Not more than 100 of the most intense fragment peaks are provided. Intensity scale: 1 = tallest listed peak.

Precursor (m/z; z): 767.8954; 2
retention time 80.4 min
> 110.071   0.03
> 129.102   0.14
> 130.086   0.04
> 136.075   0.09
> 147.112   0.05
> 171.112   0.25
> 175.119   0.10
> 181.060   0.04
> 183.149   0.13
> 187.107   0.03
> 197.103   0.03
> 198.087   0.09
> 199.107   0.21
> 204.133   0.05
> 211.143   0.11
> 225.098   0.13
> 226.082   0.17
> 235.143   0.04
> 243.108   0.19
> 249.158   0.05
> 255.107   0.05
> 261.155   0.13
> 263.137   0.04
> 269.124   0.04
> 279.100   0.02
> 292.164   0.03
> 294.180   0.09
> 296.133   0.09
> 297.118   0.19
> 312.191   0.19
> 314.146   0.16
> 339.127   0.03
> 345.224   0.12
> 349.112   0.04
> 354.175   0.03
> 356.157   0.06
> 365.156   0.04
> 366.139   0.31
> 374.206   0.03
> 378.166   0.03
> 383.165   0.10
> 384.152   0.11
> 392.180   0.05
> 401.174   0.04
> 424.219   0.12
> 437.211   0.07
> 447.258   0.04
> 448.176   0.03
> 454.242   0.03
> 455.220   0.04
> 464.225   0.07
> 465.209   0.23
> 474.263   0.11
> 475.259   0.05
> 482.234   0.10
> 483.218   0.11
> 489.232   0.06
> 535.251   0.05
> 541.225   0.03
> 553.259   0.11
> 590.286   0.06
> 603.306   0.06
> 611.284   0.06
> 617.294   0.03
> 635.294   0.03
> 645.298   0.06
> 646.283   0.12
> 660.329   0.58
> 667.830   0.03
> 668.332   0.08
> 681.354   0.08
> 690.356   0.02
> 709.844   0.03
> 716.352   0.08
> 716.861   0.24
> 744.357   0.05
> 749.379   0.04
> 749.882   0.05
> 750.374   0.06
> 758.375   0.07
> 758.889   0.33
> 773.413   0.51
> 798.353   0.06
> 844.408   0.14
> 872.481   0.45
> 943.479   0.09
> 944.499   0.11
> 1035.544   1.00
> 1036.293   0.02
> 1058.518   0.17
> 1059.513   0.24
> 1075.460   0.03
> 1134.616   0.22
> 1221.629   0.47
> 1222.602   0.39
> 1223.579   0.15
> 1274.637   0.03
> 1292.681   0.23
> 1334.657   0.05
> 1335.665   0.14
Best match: QNASVYVIGEEGIR (confidence 99%)
PTMs: none; Formula: C66H107N19O23; Mass error: -1.6 ppm; Matched intensity: 53%; Backbone bonds with an ion: 11 of 13; Residues the ladder does not order: Q1-N2, G12-I13
Fragment annotation:
136.075	imm Y
171.112	internal-IG
175.119	y1
187.107	internal-SV
225.098	b2-H2O
226.082	b2-NH3
235.143	internal-VY-CO
243.108	b2
263.137	internal-VY
296.133	b3-H2O
297.118	b3-NH3
314.146	b3
345.224	y3
383.165	b4-H2O
384.152	b4-NH3
401.174	b4
474.263	y4
482.234	b5-H2O
483.218	b5-NH3
603.306	y5
645.298	b6-H2O
646.283	b6-NH3
660.329	y6
744.357	b7-H2O
758.889	precursor-H2O++
773.413	y7
872.481	y8
1035.544	y9
1134.616	y10
1221.629	y11
1292.681	y12
Likely also present: TPLYDVYKEYGGK (2+), giving y1 147.112, b2 199.107, y2 204.133, y3 261.155, b3 312.191, y4 424.219, y5 553.259, y6 681.354, y8 943.479, y9 1058.518, y11 1334.657

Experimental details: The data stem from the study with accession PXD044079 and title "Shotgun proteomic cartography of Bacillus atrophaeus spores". This one is from Bacillus atrophaeus ATCC 9372. The sample: strain: ATCC 9372; material: spores; extract: SDS-PAGE single band, trypsin digest. The protein sample was treated with trypsin for digestion. The peptides were measured on Q Exactive HF.